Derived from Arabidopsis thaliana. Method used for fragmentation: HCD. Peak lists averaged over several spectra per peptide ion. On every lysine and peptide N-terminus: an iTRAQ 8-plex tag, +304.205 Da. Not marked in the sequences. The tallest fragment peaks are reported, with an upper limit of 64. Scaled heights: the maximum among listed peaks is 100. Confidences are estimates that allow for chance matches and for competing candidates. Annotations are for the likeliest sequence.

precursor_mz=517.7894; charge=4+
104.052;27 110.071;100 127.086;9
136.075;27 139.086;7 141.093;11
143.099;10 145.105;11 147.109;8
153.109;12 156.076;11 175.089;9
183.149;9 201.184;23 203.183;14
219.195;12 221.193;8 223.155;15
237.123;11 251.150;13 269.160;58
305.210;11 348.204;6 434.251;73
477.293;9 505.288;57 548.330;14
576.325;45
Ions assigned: 269.160: y2, 434.251: b1, 505.288: b2, 576.325: b3, 251.150: y2-H2O, 477.293: a2, 548.330: a3, 348.204: PIH internal, 104.052: imm(M), 110.071: imm(H), 136.075: imm(Y), 305.210: whole tag
Proposed sequence: EAAMATYDKPIHI - probable
Chemical formula: C79[13C]14H150N22[15N]2O26S; Bond coverage: 4 of 12; Residues the ladder does not order: M4-I11, H12-I13